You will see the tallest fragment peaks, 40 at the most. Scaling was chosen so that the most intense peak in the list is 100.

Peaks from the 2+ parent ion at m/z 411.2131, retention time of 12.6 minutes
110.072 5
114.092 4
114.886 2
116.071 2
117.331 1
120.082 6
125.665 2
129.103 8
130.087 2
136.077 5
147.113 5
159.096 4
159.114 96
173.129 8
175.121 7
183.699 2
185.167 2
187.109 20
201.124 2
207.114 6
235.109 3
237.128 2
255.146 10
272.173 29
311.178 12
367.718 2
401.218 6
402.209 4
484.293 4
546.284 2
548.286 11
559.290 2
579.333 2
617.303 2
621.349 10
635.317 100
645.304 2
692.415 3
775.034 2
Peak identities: 175.12 = y1, 272.17 = y2, 401.22 = y3, 548.29 = y4, 635.32 = y5, 187.11 = b2, 255.15 = y2-NH3, 617.30 = y5-H2O, 159.11 = a2, 402.21 = p-H2O^2, 207.11 = int. SF-CO, 235.11 = int. SF, 120.08 = immonium F
Candidate: SVSFEPR
Estimated confidence: confident
Modified residues: none | Formula: C36H56N10O12 | Error: +4.5 ppm | Intensity explained: 76% | Bond coverage: 5 of 6 | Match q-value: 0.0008 | Protein: Alcohol dehydrogenase GroES-like domain protein (DEACI_1568, A0A8S0Y2J9) | Position in protein: 264-270 | Neutral mass: 820.412 Da | Order not fixed by the main ion series: S1-V2

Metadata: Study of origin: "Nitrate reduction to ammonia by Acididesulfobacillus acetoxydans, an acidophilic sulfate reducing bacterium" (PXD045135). The biological material was derived from Acididesulfobacillus acetoxydans. Recorded for this sample: strain: DSM 29876; material: cells; medium: anoxic basal medium with glycerol and yeast extract; time: mid-exponential phase; treatment: nitrate as electron acceptor (20 mM nitrate). Digestion of the proteins employed trypsin. Spectra were acquired by HCD fragmentation; the instrument was Orbitrap Exploris 480.